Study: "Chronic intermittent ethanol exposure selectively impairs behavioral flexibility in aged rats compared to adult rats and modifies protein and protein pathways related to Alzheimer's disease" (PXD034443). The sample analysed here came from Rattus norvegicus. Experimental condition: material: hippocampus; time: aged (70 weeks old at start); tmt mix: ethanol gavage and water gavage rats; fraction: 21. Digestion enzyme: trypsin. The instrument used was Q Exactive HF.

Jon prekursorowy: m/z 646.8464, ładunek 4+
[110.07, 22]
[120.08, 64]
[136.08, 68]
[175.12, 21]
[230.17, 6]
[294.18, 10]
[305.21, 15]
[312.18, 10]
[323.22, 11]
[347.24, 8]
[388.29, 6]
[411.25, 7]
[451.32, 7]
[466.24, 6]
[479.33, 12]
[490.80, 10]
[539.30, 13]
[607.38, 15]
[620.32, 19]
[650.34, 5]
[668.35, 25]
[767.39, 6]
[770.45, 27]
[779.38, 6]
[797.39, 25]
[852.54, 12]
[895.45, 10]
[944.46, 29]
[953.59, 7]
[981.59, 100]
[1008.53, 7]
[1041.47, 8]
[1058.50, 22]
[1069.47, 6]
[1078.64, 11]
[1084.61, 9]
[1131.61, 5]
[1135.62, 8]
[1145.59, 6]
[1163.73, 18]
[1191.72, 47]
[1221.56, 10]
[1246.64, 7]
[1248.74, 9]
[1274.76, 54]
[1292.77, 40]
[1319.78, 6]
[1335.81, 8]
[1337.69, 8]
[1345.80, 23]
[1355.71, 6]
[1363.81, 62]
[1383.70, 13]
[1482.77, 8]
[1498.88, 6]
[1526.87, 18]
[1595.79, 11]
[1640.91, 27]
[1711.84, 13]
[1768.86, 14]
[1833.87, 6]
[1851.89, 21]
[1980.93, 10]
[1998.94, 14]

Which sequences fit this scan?
1) [+304.2071]-DK[+304.2071]EPLTAYNFEEQVHR (99%)

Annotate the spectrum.
y1 175.12
y2 312.18
y3 411.25
y4 539.30
y5 668.35
y6 797.39
y7 944.46
y8 1058.50
y9 1221.56
b2 852.54
b3 981.59
b4 1078.64
b5 1191.72
b6 1292.77
b7 1363.81
b8 1526.87
b9 1640.91
y5-H2O 650.34
y6-H2O 779.38
y8-NH3 1041.47
b6-H2O 1274.76
b7-H2O 1345.80
a3 953.59
a5 1163.73
a7 1335.81
a8 1498.88
imm(H) 110.07
imm(F) 120.08
imm(Y) 136.08
intact tag 305.21

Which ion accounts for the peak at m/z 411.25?
Peak m/z 411.25 -> y3: the last 3 residues (VHR), charge 1+.